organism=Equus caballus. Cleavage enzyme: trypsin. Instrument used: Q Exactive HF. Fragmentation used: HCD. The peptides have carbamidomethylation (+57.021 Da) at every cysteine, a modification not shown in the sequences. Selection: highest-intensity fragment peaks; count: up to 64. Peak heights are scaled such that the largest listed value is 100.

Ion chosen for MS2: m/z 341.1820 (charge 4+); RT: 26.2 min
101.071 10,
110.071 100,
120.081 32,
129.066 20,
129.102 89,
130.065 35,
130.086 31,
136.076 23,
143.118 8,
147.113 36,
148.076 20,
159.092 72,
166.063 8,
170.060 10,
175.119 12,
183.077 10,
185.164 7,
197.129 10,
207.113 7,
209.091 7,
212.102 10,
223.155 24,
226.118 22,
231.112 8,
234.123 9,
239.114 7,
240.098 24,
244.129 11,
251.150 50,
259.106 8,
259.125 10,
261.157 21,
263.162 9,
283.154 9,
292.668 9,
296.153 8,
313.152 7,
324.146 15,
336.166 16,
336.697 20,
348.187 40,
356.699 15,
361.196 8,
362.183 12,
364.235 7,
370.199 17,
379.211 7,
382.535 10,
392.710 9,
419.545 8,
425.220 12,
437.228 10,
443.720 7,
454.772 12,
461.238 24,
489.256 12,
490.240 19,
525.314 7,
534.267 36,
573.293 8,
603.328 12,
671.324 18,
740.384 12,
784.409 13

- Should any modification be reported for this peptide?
  No, none.

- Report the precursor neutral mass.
  1360.699 Da [(m/z − 1.00728) × 4].

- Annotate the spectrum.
  y1 +K at 147.113 | y2 +N at 261.157 | y3 +S at 348.187 | y4 +W at 534.267 | y5 +H at 671.324 | y5(2+) at 336.166 | y6 +L at 784.409 | y6(2+) at 392.710 | y7(2+) +H at 461.238 | y1-18 at 129.102 | y1-17 at 130.086 | y2-17 at 244.129 | y4-17(2+) at 259.125 | y9-17(2+) at 573.293 | b2-17 at 183.077 | int. LHL at 364.235 | int. QLH at 379.211 | int. LHW at 437.228 | immonium Q at 101.071 | immonium H at 110.071 | immonium W at 159.092

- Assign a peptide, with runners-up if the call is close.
  AQQLHLHWSNK
Confidence: 0.99

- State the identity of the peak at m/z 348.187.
  The peak at m/z 348.187 is the ion y3, which here means the last 3 residues (SNK), charge 1+.

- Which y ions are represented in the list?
  y1, y2, y3, y4, y5, y6 and y7.